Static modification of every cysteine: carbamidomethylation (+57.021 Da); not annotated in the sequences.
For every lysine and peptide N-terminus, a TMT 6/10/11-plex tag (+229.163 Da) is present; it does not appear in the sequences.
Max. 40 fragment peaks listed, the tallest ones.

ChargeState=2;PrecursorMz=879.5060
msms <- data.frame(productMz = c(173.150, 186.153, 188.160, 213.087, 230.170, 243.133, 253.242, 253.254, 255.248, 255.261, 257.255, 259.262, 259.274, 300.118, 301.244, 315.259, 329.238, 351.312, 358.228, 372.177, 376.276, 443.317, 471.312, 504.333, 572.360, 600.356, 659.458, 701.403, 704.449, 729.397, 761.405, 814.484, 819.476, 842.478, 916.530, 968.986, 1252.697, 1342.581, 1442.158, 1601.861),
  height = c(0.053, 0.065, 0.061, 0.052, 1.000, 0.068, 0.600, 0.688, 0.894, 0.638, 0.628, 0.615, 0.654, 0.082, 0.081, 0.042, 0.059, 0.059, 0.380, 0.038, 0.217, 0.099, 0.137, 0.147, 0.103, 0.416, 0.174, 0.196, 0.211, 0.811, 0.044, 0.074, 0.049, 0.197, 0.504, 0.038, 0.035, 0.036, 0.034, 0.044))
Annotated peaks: [(376.276, "y1"), (504.333, "y2"), (704.449, "y4"), (819.476, "y5"), (916.530, "y6"), (358.228, "b1"), (471.312, "b2"), (600.356, "b3"), (729.397, "b4"), (842.478, "b5"), (443.317, "a2"), (572.360, "a3"), (701.403, "a4"), (814.484, "a5"), (300.118, "internal-PDS"), (372.177, "internal-LEE"), (230.170, "cleaved tag")]
Leading candidate: QLEEIPDSLQK
ID confidence: 99%
Elemental formula: C72[13C]8H134N16[15N]2O25 | Mass error: -0.1 ppm | Matched intensity: 45% | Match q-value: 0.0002 | Source protein: Vitellogenin (MGAL_10B083961, A0A8B6F3S5) | Protein positions: 1416-1426 | Measured neutral mass: 1756.997 Da | Order taken from the database: S8-L9

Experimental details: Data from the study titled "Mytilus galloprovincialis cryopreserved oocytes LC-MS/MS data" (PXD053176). In terms of species, the sample is from Mytilus galloprovincialis. Digest: trypsin. The spectra were recorded on LTQ Orbitrap Elite.